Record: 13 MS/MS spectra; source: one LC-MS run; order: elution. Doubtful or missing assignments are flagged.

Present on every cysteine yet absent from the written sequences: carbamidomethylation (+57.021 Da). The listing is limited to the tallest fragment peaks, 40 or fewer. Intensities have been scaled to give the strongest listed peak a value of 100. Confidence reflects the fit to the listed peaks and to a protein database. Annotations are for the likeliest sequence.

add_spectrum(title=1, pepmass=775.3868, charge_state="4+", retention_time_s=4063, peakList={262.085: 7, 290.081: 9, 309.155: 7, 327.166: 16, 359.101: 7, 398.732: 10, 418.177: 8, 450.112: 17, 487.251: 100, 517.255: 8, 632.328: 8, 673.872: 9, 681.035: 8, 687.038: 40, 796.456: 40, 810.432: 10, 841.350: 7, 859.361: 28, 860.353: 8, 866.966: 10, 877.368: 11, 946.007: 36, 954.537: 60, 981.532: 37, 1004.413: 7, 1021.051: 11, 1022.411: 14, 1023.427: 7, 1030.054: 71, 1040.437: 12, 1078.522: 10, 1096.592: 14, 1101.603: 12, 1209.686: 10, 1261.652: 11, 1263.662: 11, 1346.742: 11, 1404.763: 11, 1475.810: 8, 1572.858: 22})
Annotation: 487.251 (y4) | 796.456 (y7) | 398.732 (y7^2) | 1096.592 (y10) | 1209.686 (y11) | 1346.742 (y12) | 673.872 (y12^2) | 810.432 (y14^2) | 866.966 (y15^2) | 946.007 (y17^2) | 981.532 (y18^2) | 1030.054 (y19^2) | 687.038 (y19^3) | 418.177 (b4) | 877.368 (b9) | 1040.437 (b10) | 1021.051 (y19-H2O^2) | 859.361 (b9-H2O) | 262.085 (int. TC) | 327.166 (int. PAGT)
Candidate peptides:
- VGTCVSEGSYPAGTLSWHLDGKPLVPNEK (prob. 0.90)
Mods: only the fixed ones | Formula: C137H212N36O44S | Residues the ladder does not order: V1-C4, V5-S9, G13-T14, S16-W17, D20-K22, P23-V25, P26-K29

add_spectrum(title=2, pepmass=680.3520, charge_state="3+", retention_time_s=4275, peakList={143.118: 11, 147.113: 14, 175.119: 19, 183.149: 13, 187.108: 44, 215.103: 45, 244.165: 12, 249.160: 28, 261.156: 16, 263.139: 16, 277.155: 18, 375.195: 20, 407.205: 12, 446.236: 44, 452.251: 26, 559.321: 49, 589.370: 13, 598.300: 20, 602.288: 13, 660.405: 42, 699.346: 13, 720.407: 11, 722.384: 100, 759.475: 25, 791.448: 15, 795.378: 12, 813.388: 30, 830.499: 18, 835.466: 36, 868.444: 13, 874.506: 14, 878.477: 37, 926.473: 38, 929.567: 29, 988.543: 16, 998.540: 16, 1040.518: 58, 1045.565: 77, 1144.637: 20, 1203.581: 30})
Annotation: 147.113 (y1) | 261.156 (y2) | 375.195 (y3) | 446.236 (y4) | 559.321 (y5) | 722.384 (y6) | 835.466 (y7) | 998.540 (y8) | 598.300 (b5) | 699.346 (b6) | 813.388 (b7) | 926.473 (b8) | 1040.518 (b9) | 1203.581 (b10) | 795.378 (b7-H2O) | 249.160 (int. YL-CO) | 277.155 (int. YL)
Candidate peptides:
- AFEHLTNLNYLYLANNK with an M+1 precursor (prob. 0.90)
Mods: none | Formula: C94H140N24O27 | Residues the ladder does not order: A1-L5

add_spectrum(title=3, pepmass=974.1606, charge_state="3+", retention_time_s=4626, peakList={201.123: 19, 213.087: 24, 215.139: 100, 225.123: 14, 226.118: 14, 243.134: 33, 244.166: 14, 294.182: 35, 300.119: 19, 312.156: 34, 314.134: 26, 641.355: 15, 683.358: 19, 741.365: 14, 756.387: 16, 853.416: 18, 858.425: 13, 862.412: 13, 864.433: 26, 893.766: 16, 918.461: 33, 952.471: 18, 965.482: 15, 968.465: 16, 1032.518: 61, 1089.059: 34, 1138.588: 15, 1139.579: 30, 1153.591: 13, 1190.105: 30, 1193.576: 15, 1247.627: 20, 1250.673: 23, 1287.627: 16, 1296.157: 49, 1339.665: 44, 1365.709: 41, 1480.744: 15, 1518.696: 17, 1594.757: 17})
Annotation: 294.182 (y2) | 1250.673 (y10) | 1365.709 (y11) | 683.358 (y11^2) | 1480.744 (y12) | 1594.757 (y13) | 918.461 (y15^2) | 1032.518 (y17^2) | 1089.059 (y18^2) | 1139.579 (y19^2) | 1190.105 (y20^2) | 1247.627 (y21^2) | 1296.157 (y22^2) | 864.433 (y22^3) | 1339.665 (y23^2) | 243.134 (b2) | 853.416 (y14-NH3^2) | 1287.627 (y22-NH3^2) | 225.123 (b2-H2O) | 312.156 (b3-H2O) | 215.139 (a2) | 968.465 (p-NH3^3) | 201.123 (int. IS) | 213.087 (int. PD) | 300.119 (int. SPD) | 314.134 (int. PDT) | 641.355 (int. PDTTLL)
Candidate peptides:
- EISPDTTLLDLQNN(deam)DISELRKDDFK (prob. 0.85)
Mods: deamidation on N14 | Formula: C125H202N32O48 | Residues the ladder does not order: E1-I2, L9-D10, L11-Q12, I16-D23, F24-K25

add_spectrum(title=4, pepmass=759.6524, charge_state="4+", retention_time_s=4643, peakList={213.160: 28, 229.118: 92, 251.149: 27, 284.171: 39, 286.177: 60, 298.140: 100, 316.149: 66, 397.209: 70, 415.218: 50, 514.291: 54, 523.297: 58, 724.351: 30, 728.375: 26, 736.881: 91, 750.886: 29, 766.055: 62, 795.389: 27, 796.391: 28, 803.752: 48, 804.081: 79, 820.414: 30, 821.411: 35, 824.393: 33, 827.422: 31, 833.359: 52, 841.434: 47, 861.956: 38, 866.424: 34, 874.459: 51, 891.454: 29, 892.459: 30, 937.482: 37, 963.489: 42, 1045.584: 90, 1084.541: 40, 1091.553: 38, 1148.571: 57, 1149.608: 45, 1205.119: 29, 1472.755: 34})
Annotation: 284.171 (y2) | 1045.584 (y8) | 523.297 (y8^2) | 1472.755 (y12) | 736.881 (y12^2) | 861.956 (y14^2) | 1084.541 (y18^2) | 1148.571 (y20^2) | 766.055 (y20^3) | 1205.119 (y21^2) | 803.752 (y21^3) | 841.434 (y22^3) | 874.459 (y23^3) | 229.118 (b2) | 316.149 (b3) | 415.218 (b4) | 514.291 (b5) | 728.375 (y12-NH3^2) | 796.391 (y13-H2O^2) | 298.140 (b3-H2O) | 397.209 (b4-H2O) | 213.160 (int. VI) | 251.149 (int. LH) | 286.177 (int. SVV) | 804.081 (y21^3 M+1)
Candidate peptides:
- N(deam)LSVVILGASDKDLHPNTDPFKFEIHK (prob. 0.90)
Mods: deamidation on N1 | Formula: C138H215N35O42 | Residues the ladder does not order: N1-L2, G8-A9, S10-D13, L14-H15, P16-D19, P20-I25, H26-K27

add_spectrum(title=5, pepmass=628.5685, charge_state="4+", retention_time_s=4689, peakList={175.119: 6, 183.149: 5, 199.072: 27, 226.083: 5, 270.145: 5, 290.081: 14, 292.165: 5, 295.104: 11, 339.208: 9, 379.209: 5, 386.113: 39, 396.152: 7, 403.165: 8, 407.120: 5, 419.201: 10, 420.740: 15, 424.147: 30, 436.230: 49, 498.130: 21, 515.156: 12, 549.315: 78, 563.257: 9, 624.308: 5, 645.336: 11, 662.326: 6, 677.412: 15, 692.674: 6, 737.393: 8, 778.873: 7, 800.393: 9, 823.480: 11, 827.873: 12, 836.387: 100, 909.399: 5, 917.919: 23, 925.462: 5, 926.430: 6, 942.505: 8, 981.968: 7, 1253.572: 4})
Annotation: 175.119 (y1) | 379.209 (y3) | 436.230 (y4) | 549.315 (y5) | 677.412 (y6) | 339.208 (y6^2) | 420.740 (y7^2) | 925.462 (y15^2) | 419.201 (b3) | 563.257 (b5) | 662.326 (b6) | 778.873 (b13^2) | 836.387 (b14^2) | 917.919 (b15^2) | 981.968 (b16^2) | 692.674 (b17^3) | 827.873 (b14-NH3^2) | 909.399 (b15-NH3^2) | 624.308 (p-NH3^4) | 292.165 (int. YK)
Candidate peptides:
- RFN(deam)GSVSFFRGWNDYKLGFGR (prob. 0.90)
Mods: deamidation on N3 | Formula: C117H163N33O30 | Residues the ladder does not order: R1-N3, G4-S5, S7-N13, F19-G20

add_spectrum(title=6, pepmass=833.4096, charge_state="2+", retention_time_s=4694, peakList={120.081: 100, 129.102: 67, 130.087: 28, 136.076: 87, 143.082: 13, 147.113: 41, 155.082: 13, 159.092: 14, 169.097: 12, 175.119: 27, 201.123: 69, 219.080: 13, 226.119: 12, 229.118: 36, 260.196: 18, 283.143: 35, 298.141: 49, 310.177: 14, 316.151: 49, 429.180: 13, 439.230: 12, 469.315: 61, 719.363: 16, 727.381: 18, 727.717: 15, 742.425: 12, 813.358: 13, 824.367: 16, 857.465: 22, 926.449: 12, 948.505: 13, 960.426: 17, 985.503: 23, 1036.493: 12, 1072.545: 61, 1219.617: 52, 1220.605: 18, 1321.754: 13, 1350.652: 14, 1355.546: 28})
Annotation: 147.113 (y1) | 260.196 (y2) | 742.425 (y6) | 857.465 (y7) | 985.503 (y8) | 1072.545 (y9) | 1219.617 (y10) | 1350.652 (y11) | 229.118 (b2) | 316.151 (b3) | 129.102 (y1-H2O) | 130.087 (y1-NH3) | 298.141 (b3-H2O) | 429.180 (b4-H2O) | 201.123 (a2) | 219.080 (int. SM) | 120.081 (immonium F)
Candidate peptides:
- DLSMFSQN(deam)MTHIIK (prob. 0.85)
Mods: deamidation on N8 | Formula: C72H116N18O23S2 | Residues the ladder does not order: D1-L2, M9-I12

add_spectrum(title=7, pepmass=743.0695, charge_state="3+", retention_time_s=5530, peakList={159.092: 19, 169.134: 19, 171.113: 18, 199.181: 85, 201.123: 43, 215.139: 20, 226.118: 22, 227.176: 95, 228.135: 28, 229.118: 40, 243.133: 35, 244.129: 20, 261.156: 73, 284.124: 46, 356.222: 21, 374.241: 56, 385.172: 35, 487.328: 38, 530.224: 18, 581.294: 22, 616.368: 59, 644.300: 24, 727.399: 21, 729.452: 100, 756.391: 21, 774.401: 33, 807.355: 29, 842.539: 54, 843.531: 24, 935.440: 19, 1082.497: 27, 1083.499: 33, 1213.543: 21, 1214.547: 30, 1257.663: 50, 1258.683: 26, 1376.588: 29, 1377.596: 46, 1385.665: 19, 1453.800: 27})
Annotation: 261.156 (y2) | 374.241 (y3) | 487.328 (y4) | 616.368 (y5) | 729.452 (y6) | 842.539 (y7) | 1257.663 (y11) | 1453.800 (y13) | 727.399 (y13^2) | 227.176 (b2) | 774.401 (b7) | 1385.665 (b13) | 244.129 (y2-NH3) | 356.222 (y6-H2O^2) | 756.391 (b7-H2O) | 199.181 (a2) | 215.139 (int. LE-CO) | 228.135 (int. LN) | 243.133 (int. LE) | 284.124 (int. PAD) | 385.172 (int. PADT) | 581.294 (int. PADTPV)
Candidate peptides:
- LLYPADTPVGN(deam)DQLLEILNK (prob. 0.65)
- LLYPADTPVGNDQ(deam)LLEILNK (prob. 0.20)
Too few site-determining ions to place the modification firmly.

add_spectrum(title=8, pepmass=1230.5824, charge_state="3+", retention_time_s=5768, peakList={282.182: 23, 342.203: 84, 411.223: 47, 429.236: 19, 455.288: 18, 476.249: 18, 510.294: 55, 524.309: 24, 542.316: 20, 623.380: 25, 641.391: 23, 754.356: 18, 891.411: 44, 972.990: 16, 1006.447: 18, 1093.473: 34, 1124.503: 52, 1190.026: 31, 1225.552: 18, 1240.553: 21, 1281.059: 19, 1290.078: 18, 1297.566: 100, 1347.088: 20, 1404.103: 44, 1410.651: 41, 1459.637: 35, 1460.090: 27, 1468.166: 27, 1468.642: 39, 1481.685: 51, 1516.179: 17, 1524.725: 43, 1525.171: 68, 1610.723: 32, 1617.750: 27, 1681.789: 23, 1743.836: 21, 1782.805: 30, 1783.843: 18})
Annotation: 476.249 (y4) | 754.356 (y6) | 891.411 (y7) | 1006.447 (y8) | 1093.473 (y9) | 1240.553 (y10) | 1297.566 (y11) | 1410.651 (y12) | 1481.685 (y13) | 1610.723 (y14) | 1681.789 (y15) | 1782.805 (y16) | 1124.503 (y21^2) | 1190.026 (y22^2) | 1225.552 (y23^2) | 1347.088 (y25^2) | 1404.103 (y26^2) | 1617.750 (y30^2) | 342.203 (b3) | 455.288 (b4) | 542.316 (b5) | 641.391 (b6) | 1743.836 (b17) | 1468.166 (b28^2) | 1281.059 (y24-NH3^2) | 1459.637 (y27-NH3^2) | 1516.179 (y28-NH3^2) | 524.309 (b5-H2O) | 623.380 (b6-H2O) | 1524.725 (b29-H2O^2) | 1525.171 (b29-NH3^2) | 429.236 (int. EVIS)
Candidate peptides:
- LEVISVLQNDQAMGGSTYTAEALGFSDHMFTEAR with an M+1 precursor (prob. 0.60)
- LEVISVLQ(deam)NDQAMGGSTYTAEALGFSDHMFTEAR (prob. 0.20)
Deamidation and a 13C precursor both add about 1 Da.

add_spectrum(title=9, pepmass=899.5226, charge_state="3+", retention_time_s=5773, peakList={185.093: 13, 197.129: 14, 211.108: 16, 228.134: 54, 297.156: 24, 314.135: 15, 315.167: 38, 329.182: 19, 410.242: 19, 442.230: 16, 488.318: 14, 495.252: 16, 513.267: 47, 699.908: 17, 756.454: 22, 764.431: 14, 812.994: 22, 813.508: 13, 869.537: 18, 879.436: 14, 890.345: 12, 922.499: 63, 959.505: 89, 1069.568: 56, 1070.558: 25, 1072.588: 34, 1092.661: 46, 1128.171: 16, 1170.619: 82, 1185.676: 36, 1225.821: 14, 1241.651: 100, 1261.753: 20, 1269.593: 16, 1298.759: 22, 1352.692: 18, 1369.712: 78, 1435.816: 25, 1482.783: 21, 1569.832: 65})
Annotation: 959.505 (y9) | 1072.588 (y10) | 1185.676 (y11) | 1298.759 (y12) | 1435.816 (y13) | 1092.661 (y21^2) | 1128.171 (y22^2) | 185.093 (b2) | 314.135 (b3) | 442.230 (b4) | 513.267 (b5) | 1261.753 (b13) | 699.908 (b14^2) | 756.454 (b15^2) | 812.994 (b16^2) | 869.537 (b17^2) | 495.252 (b5-H2O) | 228.134 (int. LGG) | 329.182 (int. EKA)
Candidate peptides:
- SPEKAPLGGVILVHLIIPGLN(deam)ETTVK (prob. 0.90)
Mods: deamidation on N21 | Formula: C124H210N30O36 | Residues the ladder does not order: S1-P2, P6-V13, P18-K26

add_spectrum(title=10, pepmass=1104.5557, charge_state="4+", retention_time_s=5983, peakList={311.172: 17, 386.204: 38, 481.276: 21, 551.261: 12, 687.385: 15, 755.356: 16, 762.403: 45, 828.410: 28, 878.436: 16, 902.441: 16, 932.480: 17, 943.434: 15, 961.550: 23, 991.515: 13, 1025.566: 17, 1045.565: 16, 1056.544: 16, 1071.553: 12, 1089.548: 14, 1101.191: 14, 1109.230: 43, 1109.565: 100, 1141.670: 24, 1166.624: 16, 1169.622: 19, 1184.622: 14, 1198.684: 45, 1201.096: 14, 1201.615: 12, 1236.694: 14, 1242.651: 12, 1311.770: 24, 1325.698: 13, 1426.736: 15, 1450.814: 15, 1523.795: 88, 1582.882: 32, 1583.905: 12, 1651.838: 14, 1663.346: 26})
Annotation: 828.410 (y6) | 943.434 (y7) | 1169.622 (y9) | 1426.736 (y12) | 1523.795 (y13) | 762.403 (y13^2) | 1651.838 (y14) | 1663.346 (y29^2) | 1109.230 (y29^3) | 1089.548 (b11) | 902.441 (b9-NH3) | 1071.553 (b11-H2O) | 386.204 (int. GQLS) | 1109.565 (y29^3 M+1)
Candidate peptides:
- GGQLSFTDLGLPPTDHLQASFGFQTFQPSGILLDHQTWTR with an M+1 precursor (prob. 0.60)

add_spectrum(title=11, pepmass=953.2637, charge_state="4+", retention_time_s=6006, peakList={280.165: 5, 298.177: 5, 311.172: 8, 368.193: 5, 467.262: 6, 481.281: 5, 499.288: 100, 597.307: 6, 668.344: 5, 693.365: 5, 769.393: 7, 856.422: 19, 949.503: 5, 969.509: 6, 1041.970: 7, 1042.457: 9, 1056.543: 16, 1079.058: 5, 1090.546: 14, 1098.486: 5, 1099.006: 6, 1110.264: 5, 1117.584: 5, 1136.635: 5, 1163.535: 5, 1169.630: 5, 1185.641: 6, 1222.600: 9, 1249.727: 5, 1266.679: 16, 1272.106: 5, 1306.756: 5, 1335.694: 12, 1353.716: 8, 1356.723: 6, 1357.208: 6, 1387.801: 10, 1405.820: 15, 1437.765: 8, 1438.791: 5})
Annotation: 1117.584 (y10) | 1079.058 (y18^2) | 1356.723 (y24^2)
Candidate peptides:
- KQILTLSWQGTGQVIYKGFLFFHNQATSNEIIK (prob. 0.60)

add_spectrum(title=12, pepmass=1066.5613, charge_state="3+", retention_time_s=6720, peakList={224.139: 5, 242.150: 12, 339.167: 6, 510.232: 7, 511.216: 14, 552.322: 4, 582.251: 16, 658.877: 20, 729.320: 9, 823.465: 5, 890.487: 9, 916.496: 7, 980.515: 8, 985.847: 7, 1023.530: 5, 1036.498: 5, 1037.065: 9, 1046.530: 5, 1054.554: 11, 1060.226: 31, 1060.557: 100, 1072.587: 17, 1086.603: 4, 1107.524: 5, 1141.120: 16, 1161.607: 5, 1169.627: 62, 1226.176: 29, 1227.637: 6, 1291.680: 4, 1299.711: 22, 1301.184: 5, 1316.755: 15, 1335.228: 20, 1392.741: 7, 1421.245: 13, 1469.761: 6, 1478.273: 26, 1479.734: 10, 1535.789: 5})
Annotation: 552.322 (y9^2) | 1316.755 (y11) | 658.877 (y11^2) | 823.465 (y14^2) | 916.496 (y15^2) | 980.515 (y16^2) | 1037.065 (y17^2) | 1072.587 (y18^2) | 1141.120 (y19^2) | 1169.627 (y20^2) | 1226.176 (y21^2) | 1299.711 (y22^2) | 1335.228 (y23^2) | 1392.741 (y24^2) | 1421.245 (y25^2) | 1478.273 (y26^2) | 985.847 (y26^3) | 242.150 (b2) | 1086.603 (y9-NH3) | 1469.761 (y26-NH3^2) | 224.139 (b2-H2O) | 339.167 (b3-NH3) | 510.232 (b5-H2O) | 511.216 (b5-NH3) | 582.251 (b6-NH3) | 729.320 (b7-NH3) | 1036.498 (b10-NH3) | 1107.524 (b11-NH3) | 1060.226 (p-H2O^3) | 1060.557 (p-NH3^3)
Candidate peptides:
- QLNGDAFIGHALQWTLDNVFLSTPNLRR with an M+1 precursor (prob. 0.90)
Mods: none | Formula: C144H222N42O41 | Residues the ladder does not order: Q1-L2, T15-D17, N18-V19, F20-R28

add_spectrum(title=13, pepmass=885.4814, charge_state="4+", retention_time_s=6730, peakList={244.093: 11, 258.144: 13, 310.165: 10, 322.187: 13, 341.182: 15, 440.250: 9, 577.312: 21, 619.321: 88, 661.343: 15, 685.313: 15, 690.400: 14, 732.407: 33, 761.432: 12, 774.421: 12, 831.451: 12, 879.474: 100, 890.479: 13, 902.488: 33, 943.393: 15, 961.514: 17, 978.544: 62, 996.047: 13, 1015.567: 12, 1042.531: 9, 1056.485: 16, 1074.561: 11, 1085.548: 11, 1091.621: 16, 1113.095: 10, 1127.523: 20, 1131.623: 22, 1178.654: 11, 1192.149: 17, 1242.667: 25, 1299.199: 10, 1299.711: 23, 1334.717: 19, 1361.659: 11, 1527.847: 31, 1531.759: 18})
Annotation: 577.312 (y5) | 690.400 (y6) | 761.432 (y7) | 890.479 (y8) | 961.514 (y9) | 1131.623 (y11) | 1527.847 (y14) | 996.047 (y18^2) | 1113.095 (y20^2) | 1192.149 (y22^2) | 1299.199 (y24^2) | 1334.717 (y25^2) | 1242.667 (b13) | 341.182 (b4-H2O) | 440.250 (b5-H2O) | 258.144 (int. TGV) | 1299.711 (y24^2 M+1)
Candidate peptides:
- SLTGVVNAQALTSAFSPHTKPWIGLAEALGTLMR with an M+1 precursor (prob. 0.80)
- SLTGVVN(deam)AQALTSAFSPHTKPWIGLAEALGTLMR (prob. 0.05)
Deamidation and a 13C precursor both add about 1 Da.

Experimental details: This sample is of Homo sapiens origin. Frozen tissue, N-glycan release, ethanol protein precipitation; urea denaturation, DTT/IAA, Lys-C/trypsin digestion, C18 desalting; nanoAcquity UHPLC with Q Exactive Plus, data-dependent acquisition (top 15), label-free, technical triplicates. Sample details: material: lung tissue; clinical group: adjacent non-malignant lung tissue; method: nanoLC-MS/MS, Q Exactive Plus, data-dependent, label-free. The sample was digested using trypsin. Fragmentation method: HCD.